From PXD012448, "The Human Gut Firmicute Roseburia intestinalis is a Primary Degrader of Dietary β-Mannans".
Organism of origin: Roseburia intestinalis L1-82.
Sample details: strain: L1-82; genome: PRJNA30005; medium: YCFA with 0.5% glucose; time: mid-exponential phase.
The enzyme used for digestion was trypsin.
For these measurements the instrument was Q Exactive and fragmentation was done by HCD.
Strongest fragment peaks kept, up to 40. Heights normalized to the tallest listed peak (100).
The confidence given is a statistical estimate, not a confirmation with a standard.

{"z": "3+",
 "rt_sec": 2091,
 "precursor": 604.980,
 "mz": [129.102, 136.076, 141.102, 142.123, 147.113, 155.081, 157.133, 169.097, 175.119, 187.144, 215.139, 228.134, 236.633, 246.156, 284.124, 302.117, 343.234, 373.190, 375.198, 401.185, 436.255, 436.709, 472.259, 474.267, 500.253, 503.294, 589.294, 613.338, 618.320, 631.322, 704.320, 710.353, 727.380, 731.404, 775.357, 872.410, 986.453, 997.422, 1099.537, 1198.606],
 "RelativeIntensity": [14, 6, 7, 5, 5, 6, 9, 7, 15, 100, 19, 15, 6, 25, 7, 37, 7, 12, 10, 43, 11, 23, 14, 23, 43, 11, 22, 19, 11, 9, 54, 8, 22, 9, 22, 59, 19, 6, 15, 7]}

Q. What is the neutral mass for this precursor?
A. Neutral mass: 1811.918 Da; formula: (m/z − 1.00728) × 3.

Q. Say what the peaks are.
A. y1 +R at 175.119; y2 +A at 246.156; y3 +E at 375.198; y4 +V at 474.267; y5 +D at 589.294; y6 +D at 704.320; y7 +A at 775.357; y8 +P at 872.410; y8(2+) at 436.709; y9 +N at 986.453; y10 +I at 1099.537; y11 +V at 1198.606; b2 +TI at 215.139; a2 at 187.144; int. PA-CO at 141.102; int. PG at 155.081; int. PA at 169.097; int. IN at 228.134; int. PAD at 284.124; int. PGM(ox) at 302.117; int. PGM(ox)V at 401.185; int. PGM(ox)VV at 500.253; int. PGM(ox)VVI at 613.338

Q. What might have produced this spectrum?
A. TIPGM(ox)VVINPADDVEAR [0.98]

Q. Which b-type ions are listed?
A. b2.

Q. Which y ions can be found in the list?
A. y1, y2, y3, y4, y5, y6, y7, y8, y9, y10 and y11.

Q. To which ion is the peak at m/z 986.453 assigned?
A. It is y9 at m/z 986.453: the last 9 residues (NPADDVEAR), charge 1+.

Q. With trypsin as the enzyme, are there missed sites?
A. There are none.